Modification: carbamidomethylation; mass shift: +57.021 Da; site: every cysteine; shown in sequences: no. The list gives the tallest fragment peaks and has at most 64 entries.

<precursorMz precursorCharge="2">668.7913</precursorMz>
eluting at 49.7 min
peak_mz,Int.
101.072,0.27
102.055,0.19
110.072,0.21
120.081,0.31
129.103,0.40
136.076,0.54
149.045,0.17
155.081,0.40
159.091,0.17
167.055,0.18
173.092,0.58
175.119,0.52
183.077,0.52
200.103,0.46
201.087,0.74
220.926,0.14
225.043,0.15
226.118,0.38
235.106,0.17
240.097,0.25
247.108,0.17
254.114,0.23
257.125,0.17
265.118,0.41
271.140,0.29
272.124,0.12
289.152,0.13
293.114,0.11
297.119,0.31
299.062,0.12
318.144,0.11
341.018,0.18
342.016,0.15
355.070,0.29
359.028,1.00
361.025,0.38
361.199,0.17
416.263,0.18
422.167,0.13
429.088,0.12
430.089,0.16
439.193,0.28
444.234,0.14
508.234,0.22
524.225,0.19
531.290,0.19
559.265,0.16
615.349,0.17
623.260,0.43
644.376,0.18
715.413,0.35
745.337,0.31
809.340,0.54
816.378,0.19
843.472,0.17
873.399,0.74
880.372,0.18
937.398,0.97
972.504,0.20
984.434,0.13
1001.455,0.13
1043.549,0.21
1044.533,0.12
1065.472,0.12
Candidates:
1. EAAQGAWDM[Oxidation]WR (confidence 0.99)
PTMs: oxidation on M9
Molecular formula: C58H81N17O18S
Monoisotopic mass: 1335.5666 Da
Explained intensity: 47%
Annotated peaks:
immonium Q: 101.07
a1: 102.06
immonium W: 159.09
a2: 173.09
y1: 175.12
b2-H2O: 183.08
b2: 201.09
b3-H2O: 254.11
int. AQG: 257.13
int. AAQ: 271.14
b3: 272.12
y2: 361.20
b5-H2O: 439.19
y3-CH4SO: 444.23
y3: 508.23
y8-H2O^2+: 524.23
y4-CH4SO: 559.27
y4: 623.26
y5-CH4SO: 745.34
y5: 809.34
y6-CH4SO: 816.38
y7-CH4SO: 873.40
y6: 880.37
y7: 937.40
y8-CH4SO: 1001.46

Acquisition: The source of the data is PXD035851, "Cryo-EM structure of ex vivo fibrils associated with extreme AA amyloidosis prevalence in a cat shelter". The sample was sourced from Felis catus. The sample: strain: domestic short hair; material: kidney; health: AA amyloidosis with renal failure; setting: animal shelter. Enzyme: trypsin. The spectra come from Q Exactive, and fragmentation was by HCD.